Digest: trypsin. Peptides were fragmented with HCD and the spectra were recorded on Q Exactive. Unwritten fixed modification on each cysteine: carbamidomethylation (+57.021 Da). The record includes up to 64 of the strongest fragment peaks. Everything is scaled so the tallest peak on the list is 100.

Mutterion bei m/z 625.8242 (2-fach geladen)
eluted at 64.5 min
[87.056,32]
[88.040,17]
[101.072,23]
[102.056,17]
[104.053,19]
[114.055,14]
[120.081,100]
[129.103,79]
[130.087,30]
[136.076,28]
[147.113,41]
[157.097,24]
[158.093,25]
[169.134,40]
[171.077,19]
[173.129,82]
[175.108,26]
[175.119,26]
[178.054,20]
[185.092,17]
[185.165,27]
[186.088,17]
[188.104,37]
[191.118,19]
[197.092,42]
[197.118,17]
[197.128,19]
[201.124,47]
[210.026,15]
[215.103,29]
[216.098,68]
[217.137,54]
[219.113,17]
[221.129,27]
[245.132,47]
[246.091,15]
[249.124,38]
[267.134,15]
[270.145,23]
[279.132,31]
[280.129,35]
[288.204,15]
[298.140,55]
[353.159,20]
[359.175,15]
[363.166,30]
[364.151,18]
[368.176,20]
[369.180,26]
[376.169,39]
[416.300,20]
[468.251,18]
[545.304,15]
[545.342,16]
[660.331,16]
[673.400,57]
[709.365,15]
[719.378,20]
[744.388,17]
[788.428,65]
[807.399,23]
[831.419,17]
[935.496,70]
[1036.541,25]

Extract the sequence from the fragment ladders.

Neutral mass 1249.634 Da (precursor m/z 625.8242, 2+).

y series read C-terminus first; origin at water plus a proton (19.018):
y1 147.113: +128.095 = K
y3 416.300: +269.187 = perhaps L/I + R (order unknown)
y4 545.342: +129.042 = E
y5 673.400: +128.058 = Q
y6 788.428: +115.028 = D
y7 935.496: +147.068 = F
y8 1036.541: +101.045 = T
Spacing between the final y ion and MH+: 214.10 = perhaps D + V (order unknown)

b series, N-terminal end first, starting from the mass of a proton (1.007):
b1 114.055: +113.048 = A with the terminal +42.01
b2 215.103: +101.048 = T

What the steps support is [Acetyl]-ATTFDQE(269.187 Da)K; they leave the rest open.

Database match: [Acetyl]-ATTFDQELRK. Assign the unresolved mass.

269.187 Da is LR, whose residues add up to 269.185.
Whole peptide: calculated 1249.630 Da, measured 1249.634.

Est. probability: 0.99
Peak annotations: 88.040 immonium D | 101.072 immonium Q | 102.056 immonium E | 114.055 b1 | 120.081 immonium F | 129.103 y1-H2O | 130.087 y1-NH3 | 147.113 y1 | 197.092 b2-H2O | 215.103 b2 | 298.140 b3-H2O | 364.151 internal-TFD | 416.300 y3 | 468.251 y7 2+ | 545.342 y4 | 673.400 y5 | 788.428 y6 | 935.496 y7 | 1036.541 y8